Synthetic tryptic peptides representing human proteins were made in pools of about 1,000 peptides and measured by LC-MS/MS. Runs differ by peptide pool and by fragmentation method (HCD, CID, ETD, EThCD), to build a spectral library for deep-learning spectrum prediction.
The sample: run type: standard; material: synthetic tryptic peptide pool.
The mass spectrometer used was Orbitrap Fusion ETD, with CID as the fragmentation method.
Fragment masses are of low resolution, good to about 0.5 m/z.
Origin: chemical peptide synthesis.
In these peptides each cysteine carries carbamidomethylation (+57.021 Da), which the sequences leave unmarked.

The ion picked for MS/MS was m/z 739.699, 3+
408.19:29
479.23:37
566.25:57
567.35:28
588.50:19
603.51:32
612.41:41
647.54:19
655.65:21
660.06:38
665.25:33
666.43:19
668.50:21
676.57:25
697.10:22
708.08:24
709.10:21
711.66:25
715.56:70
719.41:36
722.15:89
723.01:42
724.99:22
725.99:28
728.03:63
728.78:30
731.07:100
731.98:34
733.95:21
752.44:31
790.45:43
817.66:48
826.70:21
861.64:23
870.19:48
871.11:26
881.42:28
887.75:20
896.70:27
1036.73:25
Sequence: ATNTQHAVEAISLESVSATCK
Confidence: 0.90
PTMs: only the fixed ones | Elemental formula: C91H153N27O35S | Theoretical neutral mass: 2216.0743 Da | Matched intensity: 27% | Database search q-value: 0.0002 | Stretches of unproven order: A1-S12, T19-K21
Identified fragments: 408.19 = y3, 479.23 = y4, 566.25 = y5, 567.35 = y5 M+1, 612.41 = b12²⁺, 665.25 = y6, 666.43 = y6 M+1, 752.44 = y7, 826.70 = b16²⁺, 870.19 = b17²⁺, 881.42 = y8